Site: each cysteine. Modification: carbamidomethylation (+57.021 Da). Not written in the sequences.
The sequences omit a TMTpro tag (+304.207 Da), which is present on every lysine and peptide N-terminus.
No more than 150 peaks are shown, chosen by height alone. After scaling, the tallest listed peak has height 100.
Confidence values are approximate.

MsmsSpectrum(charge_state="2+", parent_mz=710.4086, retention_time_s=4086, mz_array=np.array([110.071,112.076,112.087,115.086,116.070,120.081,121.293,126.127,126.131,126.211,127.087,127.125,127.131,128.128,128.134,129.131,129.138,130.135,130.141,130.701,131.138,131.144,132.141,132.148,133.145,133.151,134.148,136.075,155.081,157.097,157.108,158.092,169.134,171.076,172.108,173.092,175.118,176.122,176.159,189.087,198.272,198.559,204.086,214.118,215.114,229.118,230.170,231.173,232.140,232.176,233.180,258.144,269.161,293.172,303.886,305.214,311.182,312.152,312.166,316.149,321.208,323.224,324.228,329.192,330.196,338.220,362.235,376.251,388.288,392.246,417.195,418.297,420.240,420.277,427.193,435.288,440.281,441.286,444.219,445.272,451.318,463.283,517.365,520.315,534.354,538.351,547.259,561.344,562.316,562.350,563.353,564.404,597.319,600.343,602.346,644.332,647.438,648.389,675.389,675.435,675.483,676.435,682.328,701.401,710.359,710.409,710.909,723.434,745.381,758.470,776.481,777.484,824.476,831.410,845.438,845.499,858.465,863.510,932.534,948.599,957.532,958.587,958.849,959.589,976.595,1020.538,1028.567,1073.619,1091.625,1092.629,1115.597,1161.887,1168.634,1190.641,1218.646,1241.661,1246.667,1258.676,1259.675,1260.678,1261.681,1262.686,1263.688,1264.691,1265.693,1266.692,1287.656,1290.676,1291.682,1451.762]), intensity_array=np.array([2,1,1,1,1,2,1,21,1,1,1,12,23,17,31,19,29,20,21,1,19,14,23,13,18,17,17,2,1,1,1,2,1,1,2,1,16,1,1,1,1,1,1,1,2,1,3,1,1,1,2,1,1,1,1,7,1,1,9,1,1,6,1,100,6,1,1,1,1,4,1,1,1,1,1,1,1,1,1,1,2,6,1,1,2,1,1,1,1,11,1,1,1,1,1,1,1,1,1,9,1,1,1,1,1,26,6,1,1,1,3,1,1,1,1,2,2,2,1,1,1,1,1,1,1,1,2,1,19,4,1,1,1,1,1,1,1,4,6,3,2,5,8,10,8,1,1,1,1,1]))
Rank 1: SAVITSLDPGR, near certain
Modified residues: only the fixed ones | Monoisotopic mass: 1418.8054 Da | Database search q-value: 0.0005 | Taxon: Homo sapiens | Residues whose order the peaks leave open: none
Ions assigned:
y(1): 175.118
y(2): 232.140
y(3): 329.192
y(4): 444.219
y(6): 644.332
y(7): 745.381
y(8): 858.465
y(9): 957.532
y(10): 1028.567
b(1): 392.246
b(2): 463.283
b(3): 562.350
b(4): 675.435
b(5): 776.481
b(6): 863.510
b(7): 976.595
b(8): 1091.625
y(1)-18: 157.108
y(1)-17: 158.092
y(2)-17: 215.114
y(3)-18: 311.182
y(3)-17: 312.166
y(4)-17: 427.193
b(2)-18: 445.272
b(5)-18: 758.470
b(6)-18: 845.499
b(7)-18: 958.587
b(8)-18: 1073.619
a(2): 435.288
a(3): 534.354
a(4): 647.438
a(7): 948.599
precursor-18^2: 701.401
precursor^2: 710.409
int PG-28: 127.087
int PG: 155.081
int TS-18: 171.076
int TS: 189.087
int LD: 229.118
int SLD: 316.149
int TSLD: 417.195
imm R-17: 112.087
whole tag: 305.214
reporter ion: 126.127
reporter ion: 126.131
reporter ion: 127.125
reporter ion: 127.131
reporter ion: 128.128
reporter ion: 128.134
reporter ion: 129.131
reporter ion: 129.138
reporter ion: 130.135
reporter ion: 130.141
reporter ion: 131.138
reporter ion: 131.144
reporter ion: 132.141
reporter ion: 132.148
reporter ion: 133.145
reporter ion: 133.151
reporter ion: 134.148
y(1) 13C: 176.122
y(3) 13C: 330.196
b(3) 13C: 563.353
b(4) 13C: 676.435
precursor^2 13C: 710.909
b(5) 13C: 777.484
b(7)-18 13C: 959.589
b(8) 13C: 1092.629

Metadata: The sample comes from Homo sapiens. The protease here was trypsin. Data were collected with HCD fragmentation on Orbitrap Exploris 480.